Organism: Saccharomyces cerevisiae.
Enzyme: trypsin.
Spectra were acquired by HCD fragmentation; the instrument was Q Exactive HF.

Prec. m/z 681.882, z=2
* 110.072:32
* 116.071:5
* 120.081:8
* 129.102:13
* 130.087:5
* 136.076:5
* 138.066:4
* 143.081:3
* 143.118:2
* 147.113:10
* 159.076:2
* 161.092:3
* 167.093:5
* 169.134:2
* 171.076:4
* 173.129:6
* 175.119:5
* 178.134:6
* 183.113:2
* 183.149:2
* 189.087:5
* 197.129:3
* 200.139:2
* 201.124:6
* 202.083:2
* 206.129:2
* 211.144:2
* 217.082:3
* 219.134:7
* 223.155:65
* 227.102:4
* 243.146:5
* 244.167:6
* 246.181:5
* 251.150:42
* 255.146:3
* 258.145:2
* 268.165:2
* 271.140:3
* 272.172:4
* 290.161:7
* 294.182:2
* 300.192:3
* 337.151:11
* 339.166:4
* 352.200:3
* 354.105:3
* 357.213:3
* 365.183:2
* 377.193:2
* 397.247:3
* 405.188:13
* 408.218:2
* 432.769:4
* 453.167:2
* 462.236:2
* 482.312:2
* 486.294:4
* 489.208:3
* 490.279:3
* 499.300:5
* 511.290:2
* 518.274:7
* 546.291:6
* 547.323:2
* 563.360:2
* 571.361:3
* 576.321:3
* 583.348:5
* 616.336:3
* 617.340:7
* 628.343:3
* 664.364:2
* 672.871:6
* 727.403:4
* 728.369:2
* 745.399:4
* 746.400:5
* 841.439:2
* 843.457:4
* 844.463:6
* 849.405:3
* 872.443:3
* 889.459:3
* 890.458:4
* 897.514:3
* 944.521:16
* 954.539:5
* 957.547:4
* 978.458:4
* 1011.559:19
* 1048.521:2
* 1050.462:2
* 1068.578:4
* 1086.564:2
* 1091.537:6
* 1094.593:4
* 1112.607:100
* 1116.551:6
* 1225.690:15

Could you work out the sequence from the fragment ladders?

For precursor m/z 681.882 and charge 2+: neutral mass 1361.749 Da.

y ions in order from the C-terminus, measured from water plus a proton (19.018):
y1 175.119: +156.101 = R
y2 272.172: +97.053 = P
y4 499.300: +227.128 = a gap (could be A + R, or L/I + N, or Q + V, in either order)
y5 628.343: +129.043 = E
y6 727.403: +99.060 = V
y8 897.514: +170.111 = a gap (could be A + V, or G + L/I, in either order)
y9 954.539: +57.025 = G
y10 1011.559: +57.020 = G
y11 1112.607: +101.048 = T
y12 1225.690: +113.083 = L/I
Last y ion to whole peptide (MH+): 137.07 = H

b ladder from the N-terminus, baseline proton = 1.007:
b2 251.150: +250.143 = a gap (could be H + L/I, in either order)
b3 352.200: +101.050 = T

Reading, N- to C-terminus: HLTGG(170.111 Da)VE(227.128 Da)PR (unresolved stretches are given as masses). I and L are not distinguished.

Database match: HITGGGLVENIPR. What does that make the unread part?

170.111 = GL (calculated 170.106)
227.128 = NI (calculated 227.127)
The whole peptide comes to 1361.742 Da, against 1361.749 measured.

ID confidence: 90%
Fragment annotation: 1112.607: y11 | 223.155: a2 | 251.150: b2 | 110.072: immonium H | 1011.559: y10 | 1225.690: y12 | 546.291: b11 2+ | 672.871: prec-H2O 2+ | 499.300: y4 | 175.119: y1 | 954.539: y9 | 272.172: y2 | 1094.593: y11-H2O | 727.403: y6 | 352.200: b3 | 255.146: y2-NH3 | 897.514: y8 | 628.343: y5 | 211.144: internal IP | 183.149: internal IP-CO | 159.076: internal TG